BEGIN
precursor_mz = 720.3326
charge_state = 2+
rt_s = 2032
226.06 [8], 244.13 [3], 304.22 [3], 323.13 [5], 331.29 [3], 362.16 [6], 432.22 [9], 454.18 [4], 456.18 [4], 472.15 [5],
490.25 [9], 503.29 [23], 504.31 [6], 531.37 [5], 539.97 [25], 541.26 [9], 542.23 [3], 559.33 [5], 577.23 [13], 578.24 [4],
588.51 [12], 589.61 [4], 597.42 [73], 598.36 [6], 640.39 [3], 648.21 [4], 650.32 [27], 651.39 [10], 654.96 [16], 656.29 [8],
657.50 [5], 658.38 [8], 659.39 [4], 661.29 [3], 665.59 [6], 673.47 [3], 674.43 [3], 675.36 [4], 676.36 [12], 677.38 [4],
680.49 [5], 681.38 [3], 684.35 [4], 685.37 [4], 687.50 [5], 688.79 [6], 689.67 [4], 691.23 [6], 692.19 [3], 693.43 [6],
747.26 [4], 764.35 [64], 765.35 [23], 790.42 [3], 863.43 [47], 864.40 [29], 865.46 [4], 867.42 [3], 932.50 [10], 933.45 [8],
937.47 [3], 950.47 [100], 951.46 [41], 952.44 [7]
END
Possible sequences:
#1 MDDKSVNFAQER	99%
Formula: C59H94N18O22S | Calculated monoisotopic mass: 1438.6511 Da | Precursor error: -0.3 ppm | Matched intensity: 77% | Cleavages seen: 10 of 11 | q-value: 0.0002 | Organism: Trypanosoma cruzi | Measured neutral mass: 1438.651 Da | Residues whose order the peaks leave open: E11-R12
Annotation:
304.22	y(2)
362.16	b(3)
432.22	y(3)
472.15	b(4)-H2O
490.25	b(4)
503.29	y(4)
504.31	y(4) 13C
539.97	y(9)++
577.23	b(5)
578.24	b(5) 13C
588.51	y(10)-H2O++
597.42	y(10)++
650.32	y(5)
651.39	y(5) 13C
654.96	y(11)++
658.38	b(6)-H2O
676.36	b(6)
677.38	b(6) 13C
764.35	y(6)
765.35	y(6) 13C
790.42	b(7)
863.43	y(7)
864.40	y(7) 13C
932.50	y(8)-H2O
937.47	b(8)
950.47	y(8)
951.46	y(8) 13C

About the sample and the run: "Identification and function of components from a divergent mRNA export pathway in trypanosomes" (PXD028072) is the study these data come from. Source organism: Trypanosoma cruzi Dm28c. Sample details: strain: Dm28c; genotype: wild type. The digestion used trypsin. The mass spectrometer used for acquisition was LTQ Orbitrap XL ETD. Fragments were measured at unit resolution, so match them within 0.5 m/z.